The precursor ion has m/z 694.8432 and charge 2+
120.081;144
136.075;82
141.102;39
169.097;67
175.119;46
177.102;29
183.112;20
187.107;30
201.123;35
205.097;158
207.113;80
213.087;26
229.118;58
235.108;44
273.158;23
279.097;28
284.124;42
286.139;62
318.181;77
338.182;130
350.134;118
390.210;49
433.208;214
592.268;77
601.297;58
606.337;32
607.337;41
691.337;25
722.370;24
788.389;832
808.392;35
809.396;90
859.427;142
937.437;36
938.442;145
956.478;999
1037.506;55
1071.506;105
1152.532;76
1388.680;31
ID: FGLDPAPVSDNTR
P(correct): 0.99
Formula: C60H93N17O21 | Mass error: -1.0 ppm | Intensity explained: 76% | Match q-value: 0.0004 | Protein match: CheW (cheW, O87130) | Protein positions: 72-84 | Protein's organism: Pseudomonas aeruginosa | Residues whose order the peaks leave open: F1-G2, S9-D10, N11-T12
Assigned peaks: 956.48 [y9], 788.39 [y7], 433.21 [b4], 205.10 [b2], 120.08 [imm. F], 859.43 [y8], 1071.51 [y10], 318.18 [b3], 592.27 [y5], 169.10 [int(PA)], 286.14 [int(GLD)], 601.30 [b6], 229.12 [int(LD)], 390.21 [y3], 175.12 [y1], 284.12 [int(DPA)], 141.10 [int(PA-CO)], 201.12 [int(LD-CO)], 1388.68 [precursor], 187.11 [int(VS)], 177.10 [a2], 213.09 [int(DP)], 691.34 [y6]

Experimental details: Sample: Pseudomonas aeruginosa BWHPSA046. Sample details: strain: PAO1; material: total cell lysate; extract: streptavidin enrichment of desthiobiotin-clicked proteins. enzyme=trypsin. Acquisition instrument: Q Exactive Plus. Multiply charged fragments may be listed at their singly charged m/z, since the data were charge-deconvoluted.